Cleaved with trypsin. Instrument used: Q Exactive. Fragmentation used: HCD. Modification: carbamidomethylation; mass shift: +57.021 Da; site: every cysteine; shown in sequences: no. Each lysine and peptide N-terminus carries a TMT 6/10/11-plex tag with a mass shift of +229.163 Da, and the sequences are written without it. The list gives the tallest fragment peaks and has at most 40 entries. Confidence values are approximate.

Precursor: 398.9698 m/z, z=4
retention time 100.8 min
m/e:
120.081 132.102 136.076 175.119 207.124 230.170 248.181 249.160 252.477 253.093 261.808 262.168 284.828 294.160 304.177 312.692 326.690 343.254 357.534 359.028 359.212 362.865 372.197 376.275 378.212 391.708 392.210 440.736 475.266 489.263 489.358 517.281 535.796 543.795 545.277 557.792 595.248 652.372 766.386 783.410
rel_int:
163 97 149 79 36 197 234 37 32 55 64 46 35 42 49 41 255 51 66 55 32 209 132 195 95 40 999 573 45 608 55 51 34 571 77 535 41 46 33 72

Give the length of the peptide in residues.
11 residues in total.

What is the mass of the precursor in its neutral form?
The m/z less the proton mass (1.00728), all multiplied by 4, is 1591.850 Da.

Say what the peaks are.
132.102 → y1 +I
262.168 → b2(2+) +RH
652.372 → b3 +E
326.690 → b3(2+)
783.410 → b4 +M
392.210 → b4(2+)
261.808 → b4(3+)
440.736 → b5(2+) +P
294.160 → b5(3+)
489.263 → b6(2+) +P
557.792 → b7(2+) +H
372.197 → b7(3+)
766.386 → b4-NH3
136.076 → Imm-Y
230.170 → cleaved tag

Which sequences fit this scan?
{"RHEMPPHIYAI": "near certain"}

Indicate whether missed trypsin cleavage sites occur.
Cleavage was missed after R1, for a total of 1.